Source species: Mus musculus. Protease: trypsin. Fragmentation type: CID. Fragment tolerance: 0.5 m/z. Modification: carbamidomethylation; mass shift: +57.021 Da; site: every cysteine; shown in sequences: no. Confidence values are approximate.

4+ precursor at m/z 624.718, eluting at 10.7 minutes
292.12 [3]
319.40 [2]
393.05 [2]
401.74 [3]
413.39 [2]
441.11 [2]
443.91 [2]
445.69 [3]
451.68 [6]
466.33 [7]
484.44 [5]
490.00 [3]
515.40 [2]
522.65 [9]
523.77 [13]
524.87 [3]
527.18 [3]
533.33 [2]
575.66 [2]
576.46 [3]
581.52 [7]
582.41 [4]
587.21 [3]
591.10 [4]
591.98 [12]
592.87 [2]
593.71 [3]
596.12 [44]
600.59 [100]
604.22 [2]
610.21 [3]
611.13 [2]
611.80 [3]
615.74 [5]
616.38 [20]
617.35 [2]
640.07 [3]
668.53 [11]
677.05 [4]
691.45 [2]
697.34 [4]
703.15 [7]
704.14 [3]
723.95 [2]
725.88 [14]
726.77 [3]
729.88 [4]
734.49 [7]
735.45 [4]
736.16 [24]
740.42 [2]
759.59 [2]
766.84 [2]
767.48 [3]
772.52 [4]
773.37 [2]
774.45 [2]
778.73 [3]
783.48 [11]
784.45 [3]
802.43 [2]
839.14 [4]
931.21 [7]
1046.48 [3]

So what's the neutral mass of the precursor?
In daltons, 2494.843, from (m/z − 1.00728) × 4.

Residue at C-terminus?
R (arginine).

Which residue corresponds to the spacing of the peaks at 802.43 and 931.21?
Observed 128.78, residue mass 129.04, matched to glutamate (E).

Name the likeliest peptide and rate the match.
YQDHEEEDDGDS(+79.97)DEDSHTHR [0.90] or YQDHEEEDDGDSDEDS(+79.97)HTHR [0.05]
The fragments leave the site open.

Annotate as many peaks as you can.
292.12 b2 | 522.65 y13+++ | 523.77 b8++ | 600.59 parent-H3PO4++++ | 668.53 y11++ | 725.88 y12++ | 783.48 y13++ | 802.43 b6 | 931.21 b7 | 1046.48 b8

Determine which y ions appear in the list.
y11, y12 and y13.

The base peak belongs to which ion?
It is parent-H3PO4++++ at m/z 600.59: the whole peptide after loss of phosphoric acid.

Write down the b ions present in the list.
b2, b6, b7 and b8.

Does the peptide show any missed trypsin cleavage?
None.